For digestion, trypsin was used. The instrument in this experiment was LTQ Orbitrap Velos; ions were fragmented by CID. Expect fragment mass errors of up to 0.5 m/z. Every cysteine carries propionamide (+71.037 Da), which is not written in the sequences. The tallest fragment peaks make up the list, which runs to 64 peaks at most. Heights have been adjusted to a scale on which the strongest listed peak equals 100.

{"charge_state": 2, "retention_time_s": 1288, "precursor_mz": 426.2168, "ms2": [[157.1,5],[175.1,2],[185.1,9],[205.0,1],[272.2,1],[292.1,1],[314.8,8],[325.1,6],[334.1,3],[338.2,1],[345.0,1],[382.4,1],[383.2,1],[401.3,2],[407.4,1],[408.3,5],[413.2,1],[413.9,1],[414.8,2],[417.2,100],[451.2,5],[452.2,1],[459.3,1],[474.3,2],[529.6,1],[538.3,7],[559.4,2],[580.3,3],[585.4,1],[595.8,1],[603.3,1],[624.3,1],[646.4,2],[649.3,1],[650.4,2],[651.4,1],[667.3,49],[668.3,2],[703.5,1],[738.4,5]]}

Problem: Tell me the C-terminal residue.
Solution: Arginine (R)

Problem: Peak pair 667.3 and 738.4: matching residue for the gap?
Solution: For a gap of 71.1, the match is alanine (A), with residue mass 71.0.

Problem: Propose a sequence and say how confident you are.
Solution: LASEFER (0.99)

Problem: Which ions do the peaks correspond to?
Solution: 185.1 -> b2+, 325.1 -> y5-H2O++, 334.1 -> y5++, 417.2 -> prec-H2O++, 451.2 -> y3+, 452.2 -> y3+ isotope, 580.3 -> y4+, 667.3 -> y5+, 668.3 -> y5+ isotope, 738.4 -> y6+

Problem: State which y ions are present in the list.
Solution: y3, y4, y5 and y6.

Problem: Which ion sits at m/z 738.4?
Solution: m/z 738.4 is y6+: the last 6 residues (ASEFER), charge 1+.

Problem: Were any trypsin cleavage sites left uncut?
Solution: There are none.

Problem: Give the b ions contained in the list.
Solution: b2.